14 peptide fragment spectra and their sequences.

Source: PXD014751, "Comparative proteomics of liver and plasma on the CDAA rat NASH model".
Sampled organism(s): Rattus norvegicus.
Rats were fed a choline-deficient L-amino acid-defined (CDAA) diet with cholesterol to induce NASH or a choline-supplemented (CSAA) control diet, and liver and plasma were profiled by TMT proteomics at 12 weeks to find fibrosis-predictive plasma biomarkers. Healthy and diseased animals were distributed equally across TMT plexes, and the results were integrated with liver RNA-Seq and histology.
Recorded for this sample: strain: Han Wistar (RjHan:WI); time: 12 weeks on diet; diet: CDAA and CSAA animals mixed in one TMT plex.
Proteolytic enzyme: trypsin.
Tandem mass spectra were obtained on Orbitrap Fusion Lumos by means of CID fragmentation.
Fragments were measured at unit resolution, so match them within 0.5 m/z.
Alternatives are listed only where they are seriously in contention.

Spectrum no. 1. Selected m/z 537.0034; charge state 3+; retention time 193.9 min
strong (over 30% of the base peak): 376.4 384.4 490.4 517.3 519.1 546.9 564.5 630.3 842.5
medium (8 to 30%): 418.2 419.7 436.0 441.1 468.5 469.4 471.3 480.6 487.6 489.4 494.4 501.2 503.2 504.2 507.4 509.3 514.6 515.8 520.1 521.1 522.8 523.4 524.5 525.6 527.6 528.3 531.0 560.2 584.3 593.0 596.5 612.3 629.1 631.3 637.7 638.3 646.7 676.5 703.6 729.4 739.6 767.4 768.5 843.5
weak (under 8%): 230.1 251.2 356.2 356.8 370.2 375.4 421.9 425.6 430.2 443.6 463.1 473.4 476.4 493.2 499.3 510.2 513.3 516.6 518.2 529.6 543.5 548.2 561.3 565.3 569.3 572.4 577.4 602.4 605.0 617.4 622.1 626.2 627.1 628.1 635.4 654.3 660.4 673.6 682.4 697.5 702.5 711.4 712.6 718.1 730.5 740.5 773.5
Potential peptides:
- [TMT6plex]-SIISVIHLVTAAR: very high, 99%
Theoretical neutral mass: 1607.9926 Da
Share of listed intensity explained: 37%
Backbone bonds with an ion: 6 of 12
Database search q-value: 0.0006
Protein: CDP-diacylglycerol--inositol 3-phosphatidyltransferase (Cdipt, P70500)
Protein's organism: Rattus norvegicus
Marked peaks: 418.2 = y4+, 517.3 = y5+, 767.4 = y7+, 384.4 = y7++, 430.2 = b2+, 729.4 = b5+, 842.5 = b6+, 546.9 = b8++, 596.5 = b9++, 682.4 = b11++, 711.4 = b5-H2O+, 490.4 = y9++ or b7++, 612.3 = b4-H2O+ or y6-H2O+, 630.3 = y6+ or b4+, 531.0 = precursor-H2O+++, 518.2 = y5+ M+1, 730.5 = b5+ M+1, 768.5 = y7+ M+1, 843.5 = b6+ M+1

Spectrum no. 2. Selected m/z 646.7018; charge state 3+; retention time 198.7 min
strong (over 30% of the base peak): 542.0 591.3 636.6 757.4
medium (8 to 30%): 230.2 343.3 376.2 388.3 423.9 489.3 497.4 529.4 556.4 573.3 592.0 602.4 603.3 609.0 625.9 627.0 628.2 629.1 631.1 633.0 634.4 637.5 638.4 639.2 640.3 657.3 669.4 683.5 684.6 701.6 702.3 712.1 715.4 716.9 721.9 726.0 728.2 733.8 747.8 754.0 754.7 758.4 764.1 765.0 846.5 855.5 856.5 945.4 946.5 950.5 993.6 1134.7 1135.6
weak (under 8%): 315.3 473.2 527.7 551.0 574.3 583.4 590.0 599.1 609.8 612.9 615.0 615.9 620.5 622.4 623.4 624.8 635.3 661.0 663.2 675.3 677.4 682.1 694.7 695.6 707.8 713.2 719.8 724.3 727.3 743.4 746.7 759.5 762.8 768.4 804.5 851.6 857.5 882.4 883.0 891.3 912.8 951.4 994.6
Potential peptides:
- [TMT6plex]-SSTAQAAVHVIAGLLDR: very high, 99%
Theoretical neutral mass: 1937.0897 Da
Share of listed intensity explained: 27%
Backbone bonds with an ion: 8 of 16
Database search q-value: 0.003
Marked peaks: 573.3 = y5+, 757.4 = y7+, 856.5 = y8+, 993.6 = y9+, 497.4 = y9++, 682.1 = y13++, 846.5 = b7+, 945.4 = b8+, 542.0 = b9++, 591.3 = b10++, 683.5 = b12++, 712.1 = b13++, 882.4 = b16++, 376.2 = a2+, 574.3 = y5+ M+1, 857.5 = y8+ M+1, 946.5 = b8+ M+1, 994.6 = y9+ M+1

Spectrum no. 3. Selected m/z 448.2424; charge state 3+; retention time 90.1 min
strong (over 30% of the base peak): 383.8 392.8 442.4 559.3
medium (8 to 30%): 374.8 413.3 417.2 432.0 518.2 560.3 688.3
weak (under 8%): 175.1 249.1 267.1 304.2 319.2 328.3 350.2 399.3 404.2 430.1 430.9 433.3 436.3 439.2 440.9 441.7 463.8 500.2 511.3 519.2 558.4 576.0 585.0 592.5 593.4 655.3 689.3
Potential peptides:
- [TMT6plex]-TLDEHTLER: very high, 99%
Theoretical neutral mass: 1341.7091 Da
Share of listed intensity explained: 83%
Backbone bonds with an ion: 5 of 8
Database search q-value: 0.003
Protein: Sulfotransferase 1B1 (Sult1b1, P52847)
Protein's organism: Rattus norvegicus
Marked peaks: 175.1 = y1+, 417.2 = y3+, 518.2 = y4+, 655.3 = y5+, 328.3 = y5++, 392.8 = y6++, 559.3 = b3+, 688.3 = b4+, 413.3 = b5++, 463.8 = b6++, 585.0 = b8++, 399.3 = y3-H2O+, 319.2 = y5-H2O++, 383.8 = y6-H2O++, 442.4 = precursor-H2O+++, 519.2 = y4+ M+1, 560.3 = b3+ M+1, 689.3 = b4+ M+1

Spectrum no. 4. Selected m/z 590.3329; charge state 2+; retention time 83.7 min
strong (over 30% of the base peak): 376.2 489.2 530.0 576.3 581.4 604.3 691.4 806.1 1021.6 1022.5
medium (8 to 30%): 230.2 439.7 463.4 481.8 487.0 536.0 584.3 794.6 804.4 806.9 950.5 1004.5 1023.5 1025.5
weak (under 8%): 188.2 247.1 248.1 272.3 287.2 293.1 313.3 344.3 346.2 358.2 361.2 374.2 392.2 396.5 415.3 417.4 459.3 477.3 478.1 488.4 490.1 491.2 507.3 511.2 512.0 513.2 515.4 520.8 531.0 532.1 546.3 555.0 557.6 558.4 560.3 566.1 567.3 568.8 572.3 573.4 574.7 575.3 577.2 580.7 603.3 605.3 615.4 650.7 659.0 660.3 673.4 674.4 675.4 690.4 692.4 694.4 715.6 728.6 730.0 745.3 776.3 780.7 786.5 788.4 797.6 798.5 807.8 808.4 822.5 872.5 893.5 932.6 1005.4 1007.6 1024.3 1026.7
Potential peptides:
- [TMT6plex]-GSDDSIK[TMT6plex]: very high, 99%
Theoretical neutral mass: 1178.6549 Da
Share of listed intensity explained: 47%
Backbone bonds with an ion: 5 of 6
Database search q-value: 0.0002
Protein: Liver carboxylesterase 1F (Ces1f, Q64573)
Protein's organism: Rattus norvegicus
Marked peaks: 376.2 = y1+, 576.3 = y3+, 691.4 = y4+, 893.5 = y6+, 287.2 = b1+, 374.2 = b2+, 489.2 = b3+, 604.3 = b4+, 804.4 = b6+, 358.2 = y1-H2O+, 558.4 = y3-H2O+, 673.4 = y4-H2O+, 788.4 = y5-H2O+, 776.3 = a6+, 581.4 = precursor-H2O++, 490.1 = b3+ M+1, 577.2 = y3+ M+1, 605.3 = b4+ M+1, 692.4 = y4+ M+1

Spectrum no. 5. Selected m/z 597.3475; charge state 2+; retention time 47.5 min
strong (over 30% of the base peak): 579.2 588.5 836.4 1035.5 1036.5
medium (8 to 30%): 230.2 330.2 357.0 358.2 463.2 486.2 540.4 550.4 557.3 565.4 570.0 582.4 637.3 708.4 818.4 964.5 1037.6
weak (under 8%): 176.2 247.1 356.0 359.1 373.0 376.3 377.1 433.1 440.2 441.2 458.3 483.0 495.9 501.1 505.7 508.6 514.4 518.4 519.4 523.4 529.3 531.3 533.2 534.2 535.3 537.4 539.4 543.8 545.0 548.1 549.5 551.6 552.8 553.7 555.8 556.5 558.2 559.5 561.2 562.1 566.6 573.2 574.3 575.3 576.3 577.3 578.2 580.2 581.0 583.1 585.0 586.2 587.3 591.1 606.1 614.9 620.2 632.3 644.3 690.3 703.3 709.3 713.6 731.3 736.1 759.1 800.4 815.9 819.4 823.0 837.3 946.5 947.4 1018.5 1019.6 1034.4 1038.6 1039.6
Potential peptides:
- [TMT6plex]-QQASSSK[TMT6plex]: very high, 99%
Theoretical neutral mass: 1192.6817 Da
Share of listed intensity explained: 36%
Backbone bonds with an ion: 6 of 6
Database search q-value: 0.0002
Protein: Tapasin-related protein (Tapbpl, A6ILT2)
Protein's organism: Rattus norvegicus
Marked peaks: 376.3 = y1+, 463.2 = y2+, 550.4 = y3+, 637.3 = y4+, 708.4 = y5+, 836.4 = y6+, 358.2 = b1+, 486.2 = b2+, 557.3 = b3+, 644.3 = b4+, 731.3 = b5+, 818.4 = b6+, 539.4 = b3-H2O+, 330.2 = a1+, 458.3 = a2+, 529.3 = a3+, 588.5 = precursor-H2O++, 359.1 = b1+ M+1, 377.1 = y1+ M+1, 558.2 = b3+ M+1, 709.3 = y5+ M+1, 837.3 = y6+ M+1

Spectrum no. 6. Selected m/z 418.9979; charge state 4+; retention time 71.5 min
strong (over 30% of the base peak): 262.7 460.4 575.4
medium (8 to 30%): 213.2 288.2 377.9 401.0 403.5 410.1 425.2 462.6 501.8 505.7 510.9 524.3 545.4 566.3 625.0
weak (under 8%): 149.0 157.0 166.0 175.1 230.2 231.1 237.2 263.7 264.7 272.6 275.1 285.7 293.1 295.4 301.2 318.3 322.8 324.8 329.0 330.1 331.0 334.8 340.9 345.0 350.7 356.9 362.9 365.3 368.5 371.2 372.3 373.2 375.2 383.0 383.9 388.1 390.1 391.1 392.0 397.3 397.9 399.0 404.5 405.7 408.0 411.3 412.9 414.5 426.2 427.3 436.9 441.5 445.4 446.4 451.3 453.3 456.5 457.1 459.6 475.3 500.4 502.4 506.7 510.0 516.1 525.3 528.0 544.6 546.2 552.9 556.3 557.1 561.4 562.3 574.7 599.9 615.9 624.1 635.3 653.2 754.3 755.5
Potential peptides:
- [TMT6plex]-SASSK[TMT6plex]TEVHIR: very high, 99%
Theoretical neutral mass: 1671.9674 Da
Share of listed intensity explained: 59%
Backbone bonds with an ion: 8 of 10
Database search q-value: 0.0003
Protein: Cytosol aminopeptidase (Lap3, Q68FS4)
Protein's organism: Rattus norvegicus
Marked peaks: 175.1 = y1+, 288.2 = y2+, 425.2 = y3+, 213.2 = y3++, 524.3 = y4+, 262.7 = y4++, 653.2 = y5+, 754.3 = y6+, 377.9 = y6++, 388.1 = b2+, 475.3 = b3+, 460.4 = b5++, 510.9 = b6++, 575.4 = b7++, 625.0 = b8++, 462.6 = b9+++, 501.8 = b6-H2O++, 566.3 = b7-H2O++, 426.2 = y3+ M+1, 525.3 = y4+ M+1, 755.5 = y6+ M+1

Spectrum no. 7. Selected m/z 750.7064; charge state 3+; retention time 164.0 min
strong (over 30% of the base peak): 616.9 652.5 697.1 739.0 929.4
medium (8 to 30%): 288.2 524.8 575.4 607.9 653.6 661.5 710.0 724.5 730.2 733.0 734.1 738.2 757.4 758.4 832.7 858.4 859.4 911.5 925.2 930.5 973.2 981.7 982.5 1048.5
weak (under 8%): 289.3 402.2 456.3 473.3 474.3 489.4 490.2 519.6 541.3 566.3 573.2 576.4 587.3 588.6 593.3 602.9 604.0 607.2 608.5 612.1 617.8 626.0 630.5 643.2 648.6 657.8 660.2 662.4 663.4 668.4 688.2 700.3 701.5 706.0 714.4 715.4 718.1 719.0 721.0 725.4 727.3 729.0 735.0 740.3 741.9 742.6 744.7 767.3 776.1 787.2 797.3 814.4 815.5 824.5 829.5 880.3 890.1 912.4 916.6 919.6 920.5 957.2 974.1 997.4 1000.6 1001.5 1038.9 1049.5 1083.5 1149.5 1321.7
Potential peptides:
- [TMT6plex]-LDDFEAGATTAATPGEADLR: very high, 99%
Theoretical neutral mass: 2249.1015 Da
Share of listed intensity explained: 52%
Backbone bonds with an ion: 11 of 19
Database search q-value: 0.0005
Protein: FAS-associated death domain protein (Fadd, Q8R2E7)
Protein's organism: Rattus norvegicus
Marked peaks: 288.2 = y2+, 660.2 = y6+, 757.4 = y7+, 858.4 = y8+, 929.4 = y9+, 1000.6 = y10+, 701.5 = y15++, 573.2 = b3+, 920.5 = b6+, 1048.5 = b8+, 524.8 = b8++, 1149.5 = b9+, 575.4 = b9++, 1321.7 = b11+, 661.5 = b11++, 697.1 = b12++, 981.7 = b18++, 911.5 = y9-H2O+, 616.9 = b10-H2O++, 652.5 = b11-H2O++, 738.2 = b13-H2O++, 973.2 = b18-H2O++, 758.4 = y7+ M+1, 859.4 = y8+ M+1, 930.5 = y9+ M+1, 1001.5 = y10+ M+1, 1049.5 = b8+ M+1

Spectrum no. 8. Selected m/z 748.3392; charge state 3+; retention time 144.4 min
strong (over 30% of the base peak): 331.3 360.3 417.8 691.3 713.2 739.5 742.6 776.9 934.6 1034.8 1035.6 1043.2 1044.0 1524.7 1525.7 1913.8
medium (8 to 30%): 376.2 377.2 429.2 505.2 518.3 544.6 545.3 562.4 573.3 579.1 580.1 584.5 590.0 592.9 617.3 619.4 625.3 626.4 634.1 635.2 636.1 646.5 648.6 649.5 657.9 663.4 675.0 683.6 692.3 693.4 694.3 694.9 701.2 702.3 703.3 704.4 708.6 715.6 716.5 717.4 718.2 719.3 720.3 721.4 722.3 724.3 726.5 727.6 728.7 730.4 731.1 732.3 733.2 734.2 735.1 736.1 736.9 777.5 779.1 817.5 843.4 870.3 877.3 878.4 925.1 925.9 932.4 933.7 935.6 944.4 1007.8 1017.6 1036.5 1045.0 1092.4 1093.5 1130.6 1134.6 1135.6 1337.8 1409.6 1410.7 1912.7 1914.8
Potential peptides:
- [TMT6plex]-FQGEWGTVC[Carbamidomethyl]DDSWDRR: very high, 99%
Theoretical neutral mass: 2242.0065 Da
Share of listed intensity explained: 38%
Backbone bonds with an ion: 9 of 15
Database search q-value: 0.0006
Protein: Scavenger receptor cysteine-rich type 1 protein M130 (Cd163, A0A0G2JVY2)
Protein's organism: Rattus norvegicus
Marked peaks: 331.3 = y2+, 360.3 = y5++, 417.8 = y6++, 776.9 = y12++, 377.2 = b1+, 505.2 = b2+, 562.4 = b3+, 691.3 = b4+, 1134.6 = b8+, 1409.6 = b10+, 1524.7 = b11+, 1912.7 = b14+, 1034.8 = b15++, 429.2 = y3-NH3+, 932.4 = y7-NH3+, 1092.4 = y8-NH3+, 646.5 = y10-H2O++, 1017.6 = b7-H2O+, 663.4 = a4+, 518.3 = y12+++ or b7++, 742.6 = precursor-H2O+++, 692.3 = b4+ M+1, 1093.5 = y8-NH3+ M+1, 1135.6 = b8+ M+1, 1410.7 = b10+ M+1, 1525.7 = b11+ M+1

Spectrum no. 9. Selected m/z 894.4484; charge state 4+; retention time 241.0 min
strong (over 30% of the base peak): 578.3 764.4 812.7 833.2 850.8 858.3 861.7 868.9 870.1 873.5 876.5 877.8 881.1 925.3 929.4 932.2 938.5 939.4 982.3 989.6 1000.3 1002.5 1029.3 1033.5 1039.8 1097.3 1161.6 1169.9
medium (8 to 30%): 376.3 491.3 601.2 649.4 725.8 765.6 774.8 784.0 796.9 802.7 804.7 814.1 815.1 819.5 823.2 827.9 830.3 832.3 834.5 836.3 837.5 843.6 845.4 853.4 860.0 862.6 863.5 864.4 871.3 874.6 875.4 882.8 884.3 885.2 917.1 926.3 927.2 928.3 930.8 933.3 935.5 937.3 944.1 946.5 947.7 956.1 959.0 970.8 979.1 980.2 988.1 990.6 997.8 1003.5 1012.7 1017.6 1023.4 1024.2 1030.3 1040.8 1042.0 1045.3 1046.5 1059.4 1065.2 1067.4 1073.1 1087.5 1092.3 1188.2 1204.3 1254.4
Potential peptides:
- [TMT6plex]-VLDVAC[Carbamidomethyl]GTGVDSIM[Oxidation]LVEEGFSVTSVDASDK[TMT6plex]: high, 90%
Theoretical neutral mass: 3573.7836 Da
Share of listed intensity explained: 12%
Backbone bonds with an ion: 8 of 29
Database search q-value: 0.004
Protein: Glycine N-methyltransferase (Gnmt, P13255)
Protein's organism: Rattus norvegicus
Marked peaks: 376.3 = y1+, 491.3 = y2+, 578.3 = y3+, 649.4 = y4+, 764.4 = y5+, 863.5 = y6+, 938.5 = b16++, 1169.9 = b20++, 765.6 = y5+ M+1, 864.4 = y6+ M+1

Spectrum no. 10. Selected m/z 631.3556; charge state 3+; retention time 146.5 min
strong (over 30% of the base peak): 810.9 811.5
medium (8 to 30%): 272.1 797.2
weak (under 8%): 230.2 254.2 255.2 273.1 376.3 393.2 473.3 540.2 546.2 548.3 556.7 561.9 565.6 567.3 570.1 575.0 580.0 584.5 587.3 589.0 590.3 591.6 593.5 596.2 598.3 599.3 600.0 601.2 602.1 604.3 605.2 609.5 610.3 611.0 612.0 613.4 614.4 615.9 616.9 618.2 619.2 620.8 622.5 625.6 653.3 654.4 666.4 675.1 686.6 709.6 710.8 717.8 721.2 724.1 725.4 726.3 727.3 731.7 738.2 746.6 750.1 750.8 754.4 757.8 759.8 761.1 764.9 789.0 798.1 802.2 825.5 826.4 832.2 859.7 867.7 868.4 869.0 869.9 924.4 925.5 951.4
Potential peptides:
- [TMT6plex]-YFLTAVSRPGLGEPR: very high, 99%
Theoretical neutral mass: 1891.0519 Da
Share of listed intensity explained: 31%
Backbone bonds with an ion: 4 of 14
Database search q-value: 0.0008
Marked peaks: 272.1 = y2+, 725.4 = y7+, 584.5 = b8++, 746.6 = b12++, 810.9 = b13++, 859.7 = b14++, 610.3 = y6-H2O+, 726.3 = y7+ M+1

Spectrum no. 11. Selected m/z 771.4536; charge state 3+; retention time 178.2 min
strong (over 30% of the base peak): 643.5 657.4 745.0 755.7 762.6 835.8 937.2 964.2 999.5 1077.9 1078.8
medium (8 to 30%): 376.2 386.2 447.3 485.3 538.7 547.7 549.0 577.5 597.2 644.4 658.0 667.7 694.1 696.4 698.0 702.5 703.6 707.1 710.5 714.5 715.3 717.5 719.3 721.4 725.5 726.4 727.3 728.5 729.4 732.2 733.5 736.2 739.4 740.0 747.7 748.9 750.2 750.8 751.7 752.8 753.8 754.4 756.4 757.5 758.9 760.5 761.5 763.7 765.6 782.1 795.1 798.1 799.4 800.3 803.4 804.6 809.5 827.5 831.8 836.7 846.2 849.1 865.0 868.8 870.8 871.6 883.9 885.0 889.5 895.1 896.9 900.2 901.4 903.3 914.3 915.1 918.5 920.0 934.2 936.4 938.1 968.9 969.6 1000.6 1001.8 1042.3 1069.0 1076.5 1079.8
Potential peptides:
- [TMT6plex]-GVVSFPIRVEPGMAPVAK[TMT6plex]: very high, 99%
Theoretical neutral mass: 2311.3492 Da
Share of listed intensity explained: 19%
Backbone bonds with an ion: 8 of 17
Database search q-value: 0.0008
Marked peaks: 376.2 = y1+, 447.3 = y2+, 643.5 = y4+, 714.5 = y5+, 999.5 = y8+, 964.2 = y16++, 386.2 = b2+, 485.3 = b3+, 719.3 = b5+, 657.4 = b10++, 835.8 = b14++, 644.4 = y4+ M+1, 1000.6 = y8+ M+1

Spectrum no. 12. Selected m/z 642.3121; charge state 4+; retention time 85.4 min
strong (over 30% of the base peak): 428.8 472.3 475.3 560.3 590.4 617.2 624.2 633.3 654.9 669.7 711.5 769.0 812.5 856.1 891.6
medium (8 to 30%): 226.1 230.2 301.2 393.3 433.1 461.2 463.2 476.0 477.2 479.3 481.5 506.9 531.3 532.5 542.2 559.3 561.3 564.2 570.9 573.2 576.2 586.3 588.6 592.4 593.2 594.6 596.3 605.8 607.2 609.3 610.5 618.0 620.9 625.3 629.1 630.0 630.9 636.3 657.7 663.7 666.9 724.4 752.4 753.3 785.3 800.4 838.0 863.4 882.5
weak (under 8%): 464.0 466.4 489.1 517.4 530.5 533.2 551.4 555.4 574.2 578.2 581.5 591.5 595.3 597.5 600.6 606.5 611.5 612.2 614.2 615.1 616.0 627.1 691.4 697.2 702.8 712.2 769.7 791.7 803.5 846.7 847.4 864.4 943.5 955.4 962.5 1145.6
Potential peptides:
- [TMT6plex]-GDSAPQASSDLEDDPHTHTK[TMT6plex]: very high, 99%
Theoretical neutral mass: 2565.2349 Da
Share of listed intensity explained: 42%
Backbone bonds with an ion: 10 of 19
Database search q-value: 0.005
Protein: 2-oxo-4-hydroxy-4-carboxy-5-ureidoimidazoline decarboxylase (Urad, M0RCU5)
Protein's organism: Rattus norvegicus
Marked peaks: 475.3 = y6++, 590.4 = y8++, 654.9 = y9++, 711.5 = y10++, 769.0 = y11++, 812.5 = y12++, 856.1 = y13++, 891.6 = y14++, 955.4 = y15++, 669.7 = y16+++, 560.3 = b4+, 785.3 = b6+, 943.5 = b8+, 1145.6 = b10+, 573.2 = b10++, 630.0 = b11++, 596.3 = y3-H2O+, 620.9 = b11-H2O++, 800.4 = b14-H2O++, 461.2 = a3+, 542.2 = y12+++ or b4-H2O+, 561.3 = b4+ M+1

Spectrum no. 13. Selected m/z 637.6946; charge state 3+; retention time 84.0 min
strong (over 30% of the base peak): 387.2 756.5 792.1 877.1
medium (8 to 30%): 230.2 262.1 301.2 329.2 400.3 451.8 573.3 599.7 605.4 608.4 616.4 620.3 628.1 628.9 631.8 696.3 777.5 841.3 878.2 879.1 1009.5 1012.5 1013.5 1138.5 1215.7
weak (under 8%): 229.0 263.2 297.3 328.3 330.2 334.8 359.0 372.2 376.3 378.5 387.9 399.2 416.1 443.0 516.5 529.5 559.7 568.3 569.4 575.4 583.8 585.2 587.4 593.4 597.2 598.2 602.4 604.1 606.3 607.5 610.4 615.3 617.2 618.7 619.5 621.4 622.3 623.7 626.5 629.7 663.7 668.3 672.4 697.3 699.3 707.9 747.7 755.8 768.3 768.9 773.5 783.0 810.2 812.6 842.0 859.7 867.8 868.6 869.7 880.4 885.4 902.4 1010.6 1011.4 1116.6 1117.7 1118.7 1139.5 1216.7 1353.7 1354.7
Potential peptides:
- [TMT6plex]-VAPAQPSEEGPSRK[TMT6plex]: very high, 99%
Theoretical neutral mass: 1910.0627 Da
Share of listed intensity explained: 49%
Backbone bonds with an ion: 11 of 13
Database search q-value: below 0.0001
Protein: Eukaryotic translation initiation factor 4B (Eif4b, Q5RKG9)
Protein's organism: Rattus norvegicus
Marked peaks: 376.3 = y1+, 619.5 = y3+, 773.5 = y5+, 387.2 = y5++, 451.8 = y6++, 1118.7 = y8+, 1215.7 = y9+, 608.4 = y9++, 672.4 = y10++, 707.9 = y11++, 756.5 = y12++, 792.1 = y13++, 329.2 = b1+, 400.3 = b2+, 568.3 = b4+, 696.3 = b5+, 880.4 = b7+, 1009.5 = b8+, 1138.5 = b9+, 602.4 = y3-NH3+, 301.2 = a1+, 372.2 = a2+, 599.7 = y9-NH3++ or y9-H2O++, 631.8 = precursor-H2O+++, 569.4 = b4+ M+1, 697.3 = b5+ M+1, 1010.6 = b8+ M+1, 1139.5 = b9+ M+1, 1216.7 = y9+ M+1

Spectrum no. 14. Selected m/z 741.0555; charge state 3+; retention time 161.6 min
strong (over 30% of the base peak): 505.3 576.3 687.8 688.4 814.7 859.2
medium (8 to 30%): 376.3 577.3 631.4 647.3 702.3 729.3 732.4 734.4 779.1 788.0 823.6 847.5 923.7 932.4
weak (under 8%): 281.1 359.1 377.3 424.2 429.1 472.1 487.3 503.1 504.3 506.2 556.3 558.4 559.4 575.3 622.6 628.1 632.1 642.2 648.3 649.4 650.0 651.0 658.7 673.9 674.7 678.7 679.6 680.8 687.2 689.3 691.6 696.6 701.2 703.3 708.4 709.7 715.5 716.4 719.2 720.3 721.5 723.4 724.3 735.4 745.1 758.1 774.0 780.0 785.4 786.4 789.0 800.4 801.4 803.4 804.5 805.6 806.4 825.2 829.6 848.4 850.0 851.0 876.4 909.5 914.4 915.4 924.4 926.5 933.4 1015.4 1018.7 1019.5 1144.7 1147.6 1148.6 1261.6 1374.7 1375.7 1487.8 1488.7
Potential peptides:
- [TMT6plex]-DEDITESQNILSAAEK[TMT6plex]: very high, 99%
Theoretical neutral mass: 2220.1527 Da
Share of listed intensity explained: 73%
Backbone bonds with an ion: 12 of 15
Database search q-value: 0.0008
Protein: Glutathione S-transferase kappa 1 (Gstk1, P24473)
Protein's organism: Rattus norvegicus
Marked peaks: 376.3 = y1+, 505.3 = y2+, 576.3 = y3+, 647.3 = y4+, 734.4 = y5+, 847.5 = y6+, 424.2 = y6++, 702.3 = b4+, 803.4 = b5+, 932.4 = b6+, 1019.5 = b7+, 1147.6 = b8+, 1261.6 = b9+, 631.4 = b9++, 1374.7 = b10+, 687.8 = b10++, 788.0 = b12++, 823.6 = b13++, 859.2 = b14++, 923.7 = b15++, 487.3 = y2-H2O+, 558.4 = y3-H2O+, 716.4 = y5-H2O+, 785.4 = b5-H2O+, 779.1 = b12-H2O++, 814.7 = b13-H2O++, 377.3 = y1+ M+1, 506.2 = y2+ M+1, 577.3 = y3+ M+1, 648.3 = y4+ M+1, 703.3 = b4+ M+1, 735.4 = y5+ M+1, 804.5 = b5+ M+1, 848.4 = y6+ M+1, 933.4 = b6+ M+1, 1148.6 = b8+ M+1, 1375.7 = b10+ M+1